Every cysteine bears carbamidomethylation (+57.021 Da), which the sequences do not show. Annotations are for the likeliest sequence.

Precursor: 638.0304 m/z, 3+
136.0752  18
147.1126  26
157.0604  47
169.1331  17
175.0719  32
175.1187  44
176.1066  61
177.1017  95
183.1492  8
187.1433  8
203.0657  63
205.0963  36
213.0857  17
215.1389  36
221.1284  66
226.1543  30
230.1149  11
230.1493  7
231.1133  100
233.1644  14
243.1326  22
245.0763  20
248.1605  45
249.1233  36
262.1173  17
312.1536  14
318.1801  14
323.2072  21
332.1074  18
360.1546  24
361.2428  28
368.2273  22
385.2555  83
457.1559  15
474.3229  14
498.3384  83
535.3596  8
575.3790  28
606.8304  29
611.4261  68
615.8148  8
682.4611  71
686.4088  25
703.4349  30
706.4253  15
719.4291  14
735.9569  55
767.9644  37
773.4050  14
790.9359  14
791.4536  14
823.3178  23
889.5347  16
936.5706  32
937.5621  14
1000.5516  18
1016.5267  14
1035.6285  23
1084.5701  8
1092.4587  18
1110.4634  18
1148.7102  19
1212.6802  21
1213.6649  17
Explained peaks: 175.12 is y1 +R, 385.26 is y3 +PL, 498.34 is y4 +L, 611.43 is y5 +L, 682.46 is y6 +A, 1000.55 is y9 +GNM[Oxidation], 719.43 is y13++, 767.96 is y14++ +P, 249.12 is b2 +FT, 615.81 is b11++, 368.23 is y3-NH3, 1035.63 is y10-CH4SO, 1148.71 is y11-CH4SO, 735.96 is y14-CH4SO++, 231.11 is b2-H2O, 360.15 is b3-H2O, 221.13 is a2, 323.21 is int. PPK, 535.36 is int. PPKLV
Putative IDs:
1) FTEPPKLVGNM[Oxidation]ALLPLR (0.99)
PTMs: oxidation on M11; Monoisotopic mass: 1911.0652 Da; Intensity explained: 43%; Bond coverage: 9 of 16; Source protein: Actin-related protein 2/3 complex subunit 3 (DPMN_010265, A0A9D4MYH8); Species: Dreissena polymorpha; Order not shown by the fragments: F1-T2, P5-V8, G9-M11, P15-L16
Looks chimeric with: SDEYGRDLSSVQTLLTK [z=3] - 147.11 is y1, 203.07 is b2, 248.16 is y2, 332.11 is b3, 361.24 is y3, 575.38 is y5, 703.43 is y6, 823.32 is b7, 889.53 is y8, 1110.46 is b10

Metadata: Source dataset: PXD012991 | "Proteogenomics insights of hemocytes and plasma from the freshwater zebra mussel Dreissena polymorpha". Sample origin: Dreissena polymorpha. Digest: trypsin. Measured on Q Exactive.